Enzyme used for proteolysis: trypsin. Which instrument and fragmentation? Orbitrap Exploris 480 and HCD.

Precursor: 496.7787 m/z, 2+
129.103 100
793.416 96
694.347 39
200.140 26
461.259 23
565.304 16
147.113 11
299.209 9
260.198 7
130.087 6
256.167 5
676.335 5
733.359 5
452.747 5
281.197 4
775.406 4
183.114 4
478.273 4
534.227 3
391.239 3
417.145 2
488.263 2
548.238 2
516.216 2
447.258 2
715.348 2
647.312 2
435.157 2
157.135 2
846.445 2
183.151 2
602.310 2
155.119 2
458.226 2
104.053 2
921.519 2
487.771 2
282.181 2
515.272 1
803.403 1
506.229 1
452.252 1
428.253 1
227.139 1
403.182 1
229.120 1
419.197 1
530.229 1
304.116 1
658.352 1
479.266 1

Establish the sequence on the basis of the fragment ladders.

A precursor at m/z 496.7787 with charge 2+ means a neutral mass of 991.543 Da.

The y series is read from the C-terminus and starts from water plus a proton (19.018):
y1 147.113: +128.095 = K
y2 260.198: +113.085 = L/I
y3 391.239: +131.041 = M
y4 478.273: +87.034 = S
y5 565.304: +87.031 = S
y6 694.347: +129.043 = E
y7 793.416: +99.069 = V
y8 921.519: +128.103 = K
MH+ exceeds the last y ion by 71.03, corresponding to A

Start at 1.007 (a proton) and follow the b series from the N-terminus:
b2 200.140: +199.133 = maybe A + K; order not shown
b3 299.209: +99.069 = V
b4 428.253: +129.044 = E
b(n) 733.359: +305.106 = an unresolved gap
b(n) 846.445: +113.086 = L/I
From: last b ion; to: whole peptide (MH+ - H2O); difference: 128.09 = K

Peptide: AKVESSMLK | calculated mass: 991.537 Da. Telling L from I takes more than these masses.

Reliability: very high, 99%
Annotation:
mz,ion
147.113,y1
260.198,y2
391.239,y3
478.273,y4
565.304,y5
694.347,y6
793.416,y7
921.519,y8
461.259,y8^2+
200.140,b2
299.209,b3
428.253,b4
733.359,b7
846.445,b8
129.103,y1-H2O
130.087,y1-NH3
676.335,y6-H2O
775.406,y7-H2O
452.252,y8-H2O^2+
452.747,y8-NH3^2+
183.114,b2-NH3
281.197,b3-H2O
282.181,b3-NH3
715.348,b7-H2O
487.771,parent-H2O^2+
488.263,parent-NH3^2+
229.120,int VE
304.116,int ESS
403.182,int VESS
419.197,int SSML
435.157,int ESSM
104.053,imm. M